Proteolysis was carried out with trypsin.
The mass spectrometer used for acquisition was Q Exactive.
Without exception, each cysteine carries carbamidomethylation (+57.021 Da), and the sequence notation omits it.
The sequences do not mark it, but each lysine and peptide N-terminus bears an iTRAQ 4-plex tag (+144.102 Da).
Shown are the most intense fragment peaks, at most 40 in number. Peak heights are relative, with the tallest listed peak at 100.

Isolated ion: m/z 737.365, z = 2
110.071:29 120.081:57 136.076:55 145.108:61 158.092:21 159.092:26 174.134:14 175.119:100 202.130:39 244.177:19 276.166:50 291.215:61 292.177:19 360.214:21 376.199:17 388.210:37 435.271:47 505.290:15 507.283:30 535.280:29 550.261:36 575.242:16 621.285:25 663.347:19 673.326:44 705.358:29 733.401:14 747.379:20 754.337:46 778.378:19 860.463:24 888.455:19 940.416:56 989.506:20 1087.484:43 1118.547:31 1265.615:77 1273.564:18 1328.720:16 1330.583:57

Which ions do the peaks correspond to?
y1 +R at 175.119; y3 +LF at 435.271; b1 +F at 292.177; b3 +EE at 550.261; b4 +L at 663.347; y1-NH3 at 158.092; y6-CH4SO at 747.379; y7-CH4SO at 860.463; y8-CH4SO at 989.506; y9-CH4SO at 1118.547; prec-CH4SO(2+) at 705.358; imm. F at 120.081; whole tag at 145.108

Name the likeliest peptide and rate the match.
{"FEELNM[Oxidation]DLFR": "almost certain"}

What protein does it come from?
Endoplasmic reticulum chaperone BiP (Hspa5, P20029), residues 328 to 337.

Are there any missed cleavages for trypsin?
Zero.